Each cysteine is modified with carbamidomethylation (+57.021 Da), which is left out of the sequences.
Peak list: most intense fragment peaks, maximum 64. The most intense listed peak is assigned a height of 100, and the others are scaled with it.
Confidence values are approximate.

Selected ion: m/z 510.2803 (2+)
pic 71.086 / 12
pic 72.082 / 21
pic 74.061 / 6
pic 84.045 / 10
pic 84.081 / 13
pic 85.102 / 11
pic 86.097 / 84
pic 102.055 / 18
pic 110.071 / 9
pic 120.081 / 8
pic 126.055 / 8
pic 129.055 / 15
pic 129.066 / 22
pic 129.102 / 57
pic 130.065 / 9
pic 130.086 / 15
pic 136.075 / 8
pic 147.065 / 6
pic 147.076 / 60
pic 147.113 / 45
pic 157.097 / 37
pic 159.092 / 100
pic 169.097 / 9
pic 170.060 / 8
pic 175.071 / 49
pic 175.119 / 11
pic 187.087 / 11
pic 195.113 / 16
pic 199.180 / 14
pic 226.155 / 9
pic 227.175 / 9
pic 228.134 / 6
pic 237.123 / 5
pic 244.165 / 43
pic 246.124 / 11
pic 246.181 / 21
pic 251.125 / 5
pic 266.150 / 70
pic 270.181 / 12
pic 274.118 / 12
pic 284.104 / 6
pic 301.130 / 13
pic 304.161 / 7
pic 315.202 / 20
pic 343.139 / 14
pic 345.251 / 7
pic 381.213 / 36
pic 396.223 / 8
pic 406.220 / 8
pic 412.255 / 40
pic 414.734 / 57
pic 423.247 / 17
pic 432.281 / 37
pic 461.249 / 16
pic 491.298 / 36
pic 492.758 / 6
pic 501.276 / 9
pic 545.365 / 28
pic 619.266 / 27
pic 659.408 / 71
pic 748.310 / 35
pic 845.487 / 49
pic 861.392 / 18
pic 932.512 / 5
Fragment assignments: 147.113 -> y1; 246.181 -> y2; 345.251 -> y3; 432.281 -> y4; 545.365 -> y5; 659.408 -> y6; 845.487 -> y7; 423.247 -> y7^2+; 932.512 -> y8; 175.071 -> b2; 129.102 -> y1-18; 130.086 -> y1-17; 414.734 -> y7-17^2+; 343.139 -> b3-18; 147.076 -> a2; 501.276 -> precursor-18^2+; 228.134 -> internal NI; 246.124 -> internal SW-28; 274.118 -> internal SW; 301.130 -> internal WN; 72.082 -> V immonium; 84.081 -> K-17 immonium; 86.097 -> L/I immonium; 159.092 -> W immonium
Best candidate: SSWNISVVK
P(correct): 99%
Other contenders: nothing close
PTMs: none
Molecular formula: C46H74N12O14
Explained intensity: 55%
Backbone bonds with an ion: 8 of 8
From protein: Uncharacterized protein C14orf93 (C14orf93, Q9H972)
Residues: 330-338
Measured neutral mass: 1018.546 Da
Order not shown by the fragments: none

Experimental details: Source species: Homo sapiens. Recorded for this sample: strain: U2OS; treatment: hydroxyurea; time: 24 h; extract: His10-SUMO-2 conjugate purification (denaturing). Cleaved with trypsin. Which fragmentation method? HCD.